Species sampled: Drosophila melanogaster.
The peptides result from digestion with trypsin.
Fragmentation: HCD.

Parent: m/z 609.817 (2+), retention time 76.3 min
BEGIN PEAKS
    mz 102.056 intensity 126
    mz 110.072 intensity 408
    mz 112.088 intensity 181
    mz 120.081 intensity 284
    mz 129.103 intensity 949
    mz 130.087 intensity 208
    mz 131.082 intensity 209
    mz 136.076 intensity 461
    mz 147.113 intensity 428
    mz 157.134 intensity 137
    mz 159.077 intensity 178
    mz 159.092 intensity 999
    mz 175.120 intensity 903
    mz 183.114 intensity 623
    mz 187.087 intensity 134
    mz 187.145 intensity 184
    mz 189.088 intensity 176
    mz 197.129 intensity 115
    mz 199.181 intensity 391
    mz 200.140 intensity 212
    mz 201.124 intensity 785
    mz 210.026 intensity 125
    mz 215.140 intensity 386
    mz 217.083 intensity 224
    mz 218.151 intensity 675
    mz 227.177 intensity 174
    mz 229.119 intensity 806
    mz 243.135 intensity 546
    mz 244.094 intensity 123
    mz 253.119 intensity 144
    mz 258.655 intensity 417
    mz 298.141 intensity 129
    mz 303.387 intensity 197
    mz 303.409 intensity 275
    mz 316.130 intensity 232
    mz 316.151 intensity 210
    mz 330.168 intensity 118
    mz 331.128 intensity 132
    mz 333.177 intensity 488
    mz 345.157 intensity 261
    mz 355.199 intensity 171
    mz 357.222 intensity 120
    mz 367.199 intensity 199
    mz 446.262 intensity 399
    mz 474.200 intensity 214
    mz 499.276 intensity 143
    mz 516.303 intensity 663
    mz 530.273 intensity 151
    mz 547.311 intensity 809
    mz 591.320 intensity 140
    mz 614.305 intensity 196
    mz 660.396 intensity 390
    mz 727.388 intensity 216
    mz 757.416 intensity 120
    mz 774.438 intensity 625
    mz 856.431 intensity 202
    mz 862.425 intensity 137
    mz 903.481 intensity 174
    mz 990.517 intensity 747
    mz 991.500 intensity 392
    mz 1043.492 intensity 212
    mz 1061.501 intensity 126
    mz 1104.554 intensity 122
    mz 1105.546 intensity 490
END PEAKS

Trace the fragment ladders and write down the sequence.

The precursor has m/z 609.817 and charge 2+, which gives a neutral mass of 1217.619 Da.

y ions: C-terminus first, starting mass water plus a proton (19.018):
y1 147.113: +128.095 = K
y2 218.151: +71.038 = A
y3 333.177: +115.026 = D
y4 446.262: +113.085 = L/I
y5 547.311: +101.049 = T
y6 660.396: +113.085 = L/I
y7 774.438: +114.042 = N
y8 903.481: +129.043 = E
y9 990.517: +87.036 = S
y10 1105.546: +115.029 = D
Step from the final y ion to the whole peptide (MH+): 113.08 = L/I

Reading the b ions from the N-terminus, with a proton (1.007) as the start:
b2 229.119: +228.112 = a mass that would fit D + L/I, or E + V, or M + P
b3 316.151: +87.032 = S

With a calculated mass of 1217.614 Da, LDSENLTIDAK is the matched peptide. The ladders do not distinguish L from I.

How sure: very strong, 99%
Peak identities: immonium E 102.056, y1-H2O 129.103, y1-NH3 130.087, y1 147.113, y2-H2O 200.140, a2 201.124, y2 218.151, b2 229.119, b3-H2O 298.141, b3 316.151, int(TID) 330.168, int(SEN) 331.128, y3 333.177, y4 446.262, y5 547.311, y6 660.396, y7-NH3 757.416, y7 774.438, y8 903.481, y9 990.517, y10 1105.546